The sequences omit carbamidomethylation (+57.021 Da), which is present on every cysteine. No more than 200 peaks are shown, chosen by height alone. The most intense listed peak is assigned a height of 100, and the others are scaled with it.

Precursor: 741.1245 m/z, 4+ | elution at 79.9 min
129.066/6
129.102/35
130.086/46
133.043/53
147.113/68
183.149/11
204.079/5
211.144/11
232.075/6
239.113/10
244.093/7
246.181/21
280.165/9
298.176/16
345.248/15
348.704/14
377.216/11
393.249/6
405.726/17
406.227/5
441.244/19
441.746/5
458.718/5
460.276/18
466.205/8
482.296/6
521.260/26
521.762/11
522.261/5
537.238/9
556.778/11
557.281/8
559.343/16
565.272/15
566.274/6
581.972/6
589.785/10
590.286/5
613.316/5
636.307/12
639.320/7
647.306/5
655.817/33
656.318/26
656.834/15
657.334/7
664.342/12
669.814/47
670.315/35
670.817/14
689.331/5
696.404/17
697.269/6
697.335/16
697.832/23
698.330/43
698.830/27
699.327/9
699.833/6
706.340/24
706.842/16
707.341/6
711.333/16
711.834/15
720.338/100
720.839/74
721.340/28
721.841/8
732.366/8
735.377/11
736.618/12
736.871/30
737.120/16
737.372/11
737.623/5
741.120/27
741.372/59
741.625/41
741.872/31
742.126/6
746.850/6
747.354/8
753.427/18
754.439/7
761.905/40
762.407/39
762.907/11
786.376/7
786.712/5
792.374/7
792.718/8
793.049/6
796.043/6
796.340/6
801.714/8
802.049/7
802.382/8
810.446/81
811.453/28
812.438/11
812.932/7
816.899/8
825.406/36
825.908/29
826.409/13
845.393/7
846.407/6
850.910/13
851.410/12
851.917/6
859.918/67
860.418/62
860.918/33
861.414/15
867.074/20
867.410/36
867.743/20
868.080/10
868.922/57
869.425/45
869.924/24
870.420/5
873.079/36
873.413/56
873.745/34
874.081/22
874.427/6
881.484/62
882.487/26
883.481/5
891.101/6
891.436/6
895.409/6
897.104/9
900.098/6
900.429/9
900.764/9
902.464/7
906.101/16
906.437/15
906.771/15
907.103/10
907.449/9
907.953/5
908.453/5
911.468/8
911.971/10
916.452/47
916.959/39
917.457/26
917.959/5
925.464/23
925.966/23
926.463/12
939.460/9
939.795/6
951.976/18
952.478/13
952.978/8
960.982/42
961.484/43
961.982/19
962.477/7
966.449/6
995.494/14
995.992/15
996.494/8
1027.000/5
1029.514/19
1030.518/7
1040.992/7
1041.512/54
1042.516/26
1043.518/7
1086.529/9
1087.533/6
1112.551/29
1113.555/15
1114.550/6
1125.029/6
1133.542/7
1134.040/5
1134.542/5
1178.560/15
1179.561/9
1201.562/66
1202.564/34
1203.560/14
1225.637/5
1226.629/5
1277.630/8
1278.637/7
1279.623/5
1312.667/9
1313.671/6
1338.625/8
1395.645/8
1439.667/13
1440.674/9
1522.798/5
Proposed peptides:
  GADVNRMTALGDHTPLSLACAGGHVDVVK (confidence 99%)
PTMs: only the fixed ones
Precursor mass error: +3.1 ppm
Share of listed intensity explained: 77%
Backbone bonds with an ion: 22 of 28
Protein: Ankyrin repeat domain-containing protein 17 isoform X1 (LOC113496677, A0A7E5VUF2)
Residues: 615-643
Measured neutral mass: 2960.469 Da
Ions assigned:
ion	m/z
y1+ +K	147.113
y2+ +V	246.181
y3+ +V	345.248
y4+ +D	460.276
y5+ +V	559.343
y6+ +H	696.404
y6++	348.704
y7+ +G	753.427
y7++	377.216
y8+ +G	810.446
y8++	405.726
y9+ +A	881.484
y9++	441.244
y10+ +C	1041.512
y10++	521.260
y11+ +A	1112.551
y11++	556.778
y12+ +L	1225.637
y13+ +S	1312.667
y13++	656.834
y15+ +PL	1522.798
y15++	761.905
b2+ +GA	129.066
b3+ +D	244.093
b8+	845.393
b9++ +A	458.718
b10+ +L	1029.514
b11+ +G	1086.529
b12+ +D	1201.562
b13+ +H	1338.625
b13++	669.814
b14+ +T	1439.667
b14++	720.338
b16++ +PL	825.406
b17++ +S	868.922
b18++ +L	925.464
b19++ +A	960.982
b20++ +C	1040.992
b23++ +AGG	1133.542
b24+++ +H	801.714
b26+++ +VD	873.079
b27+++ +V	906.101
y1-H2O+	129.102
y1-NH3+	130.086
b14-H2O++	711.333
b16-NH3++	816.899
b17-H2O++	859.918
b18-H2O++	916.452
b19-H2O++	951.976
b23-NH3++	1125.029
precursor-H2O++++	736.618
precursor-NH3++++	736.871
precursor++++	741.120
int PL-CO	183.149
int AC-CO	204.079
int PL	211.144
int AC	232.075
int HT	239.113
int PLS-H2O	280.165
int PLS	298.176
int PLSLA	482.296
immonium C(cam)	133.043
y8++ iso1	406.227
y9++ iso1	441.746
y10++ iso1	521.762
y10++ iso2	522.261
y11++ iso1	557.281
y13++ iso1	657.334
b13++ iso1	670.315
b13++ iso2	670.817
b14-H2O++ iso1	711.834
b14++ iso1	720.839
b14++ iso2	721.340
b14++ iso3	721.841
precursor-NH3++++ iso1	737.120
precursor-NH3++++ iso2	737.372
precursor-NH3++++ iso3	737.623
precursor++++ iso1	741.372
precursor++++ iso2	741.625
precursor++++ iso3	741.872
y15++ iso1	762.407
y15++ iso2	762.907
b24+++ iso1	802.049
b24+++ iso2	802.382
y8+ iso1	811.453
b16++ iso1	825.908
b16++ iso2	826.409
b17-H2O++ iso1	860.418
b17-H2O++ iso2	860.918
b17-H2O++ iso3	861.414
b17++ iso1	869.425
b17++ iso2	869.924
b17++ iso3	870.420
b26+++ iso1	873.413
b26+++ iso2	873.745
b26+++ iso3	874.081
y9+ iso1	882.487
b27+++ iso1	906.437
b27+++ iso2	906.771
b27+++ iso3	907.103
b18-H2O++ iso1	916.959
b18-H2O++ iso2	917.457
b18-H2O++ iso3	917.959
b18++ iso1	925.966
b18++ iso2	926.463
b19-H2O++ iso1	952.478
b19-H2O++ iso2	952.978
b19++ iso1	961.484
b19++ iso2	961.982
b19++ iso3	962.477
b10+ iso1	1030.518
y10+ iso1	1042.516
y10+ iso2	1043.518
b11+ iso1	1087.533
y11+ iso1	1113.555
y11+ iso2	1114.550
b23++ iso1	1134.040
b23++ iso2	1134.542
b12+ iso1	1202.564
b12+ iso2	1203.560
y12+ iso1	1226.629
y13+ iso1	1313.671
b14+ iso1	1440.674

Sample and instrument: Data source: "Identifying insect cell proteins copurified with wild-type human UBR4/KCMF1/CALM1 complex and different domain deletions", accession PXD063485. The sample is from Trichoplusia ni. Conditions of this sample: strain: High Five cells; material: purified recombinant human UBR4/KCMF1/CALM1 complex with copurified insect proteins; extract: HisTrap affinity and size-exclusion purification. The peptides come from proteins digested with trypsin. Acquisition details: instrument Orbitrap Exploris 480, fragmentation HCD.